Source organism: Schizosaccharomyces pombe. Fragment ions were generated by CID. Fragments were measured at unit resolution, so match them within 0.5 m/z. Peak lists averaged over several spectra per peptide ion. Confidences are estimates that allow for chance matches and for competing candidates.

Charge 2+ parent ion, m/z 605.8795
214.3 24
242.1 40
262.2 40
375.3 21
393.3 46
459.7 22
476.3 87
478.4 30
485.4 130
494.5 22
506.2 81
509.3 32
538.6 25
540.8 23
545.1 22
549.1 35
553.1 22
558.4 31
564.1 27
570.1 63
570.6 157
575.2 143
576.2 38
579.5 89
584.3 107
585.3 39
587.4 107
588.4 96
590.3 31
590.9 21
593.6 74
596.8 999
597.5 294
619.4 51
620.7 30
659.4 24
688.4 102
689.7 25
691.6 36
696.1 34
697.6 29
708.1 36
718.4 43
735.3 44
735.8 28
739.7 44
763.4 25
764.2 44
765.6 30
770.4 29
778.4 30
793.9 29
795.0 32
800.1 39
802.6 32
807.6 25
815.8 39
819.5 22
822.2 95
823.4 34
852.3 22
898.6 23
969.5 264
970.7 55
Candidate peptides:
  QLPAILVTLSR (very high)
Theoretical neutral mass: 1209.7445 Da | Intensity explained: 49% | Cleavages seen: 6 of 10 | Organism: Schizosaccharomyces pombe
Peaks accounted for:
| m/z | ion |
|---|---|
| 242.1 | b2 |
| 262.2 | y2 |
| 375.3 | y3 |
| 393.3 | b4-NH3 |
| 476.3 | y4 |
| 485.4 | y9++ |
| 506.2 | b5-NH3 |
| 575.2 | y5 |
| 576.2 | y5 isotope |
| 596.8 | p-H2O++ |
| 619.4 | b6-NH3 |
| 688.4 | y6 |
| 718.4 | b7-NH3 |
| 735.3 | b7 |
| 819.5 | b8-NH3 |
| 969.5 | y9 |